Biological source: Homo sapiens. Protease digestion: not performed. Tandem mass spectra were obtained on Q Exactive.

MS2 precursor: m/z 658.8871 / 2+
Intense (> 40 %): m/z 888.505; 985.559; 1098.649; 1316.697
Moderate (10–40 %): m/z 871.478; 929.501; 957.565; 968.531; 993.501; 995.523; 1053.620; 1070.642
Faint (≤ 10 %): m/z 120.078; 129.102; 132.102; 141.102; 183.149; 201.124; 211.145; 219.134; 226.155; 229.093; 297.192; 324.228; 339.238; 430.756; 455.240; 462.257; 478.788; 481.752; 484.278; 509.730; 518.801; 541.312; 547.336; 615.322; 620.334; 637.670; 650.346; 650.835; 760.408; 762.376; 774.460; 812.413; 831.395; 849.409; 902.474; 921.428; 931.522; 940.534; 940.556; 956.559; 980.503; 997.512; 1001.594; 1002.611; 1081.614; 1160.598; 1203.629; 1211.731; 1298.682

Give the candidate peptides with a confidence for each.
KPIHALNNPIIS
Estimated confidence: high

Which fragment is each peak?
y2 219.134 | b2 226.155 | b3 339.238 | b5 547.336 | b7 774.460 | b8 888.505 | b9 985.559 | b10 1098.649 | b11 1211.731 | y2-H2O 201.124 | b8-NH3 871.478 | b9-NH3 968.531 | b9-H2O^2 484.278 | b10-NH3 1081.614 | b10-NH3^2 541.312 | a9 957.565 | a10 1070.642 | internal PI-CO 183.149 | internal PI 211.145 | internal NN 229.093 | internal PII 324.228

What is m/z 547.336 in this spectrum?
That's b5 at m/z 547.336, in other words the first 5 residues (KPIHA), charge 1+.

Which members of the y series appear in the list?
y2.

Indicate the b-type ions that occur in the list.
b2, b3, b5, b7, b8, b9, b10 and b11.